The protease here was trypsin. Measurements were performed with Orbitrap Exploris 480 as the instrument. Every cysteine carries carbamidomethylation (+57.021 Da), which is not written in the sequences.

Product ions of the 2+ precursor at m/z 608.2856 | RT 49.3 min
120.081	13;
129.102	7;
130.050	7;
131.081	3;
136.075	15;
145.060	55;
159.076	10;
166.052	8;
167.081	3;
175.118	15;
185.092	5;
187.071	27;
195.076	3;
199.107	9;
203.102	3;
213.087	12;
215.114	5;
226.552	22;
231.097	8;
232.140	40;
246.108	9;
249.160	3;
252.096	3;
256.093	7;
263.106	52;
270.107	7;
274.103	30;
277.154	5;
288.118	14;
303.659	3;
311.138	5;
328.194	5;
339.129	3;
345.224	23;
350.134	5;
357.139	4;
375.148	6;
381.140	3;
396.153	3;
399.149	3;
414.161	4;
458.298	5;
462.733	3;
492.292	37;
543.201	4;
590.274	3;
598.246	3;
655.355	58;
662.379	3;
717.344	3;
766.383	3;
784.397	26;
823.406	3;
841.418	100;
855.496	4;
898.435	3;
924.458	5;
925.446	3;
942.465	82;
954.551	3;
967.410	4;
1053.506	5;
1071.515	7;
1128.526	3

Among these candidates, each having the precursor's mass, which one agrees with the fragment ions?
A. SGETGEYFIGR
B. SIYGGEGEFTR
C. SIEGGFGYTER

Select A (SGETGEYFIGR). Matches among the b and y ions: 13 for A, 2 for B and 2 for C.

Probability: 0.99
Explained peaks:
imm F	120.08
TG-CO internal	131.08
imm Y	136.08
b2	145.06
TG internal	159.08
y1	175.12
GE internal	187.07
ET-CO internal	203.10
ET-H2O internal	213.09
y2-NH3	215.11
ET internal	231.10
y2	232.14
a3	246.11
b3-H2O	256.09
GET-H2O internal	270.11
b3	274.10
GET internal	288.12
YF internal	311.14
y3-NH3	328.19
y3	345.22
GEY internal	350.13
b4-H2O	357.14
b4	375.15
b5-H2O	414.16
y8-H2O²⁺	462.73
y4	492.29
b6-H2O	543.20
y5	655.36
y6-H2O	766.38
y6	784.40
y7-H2O	823.41
y7	841.42
y8-H2O	924.46
y8-NH3	925.45
y8	942.47
y9-H2O	1053.51
y9	1071.52
y10	1128.53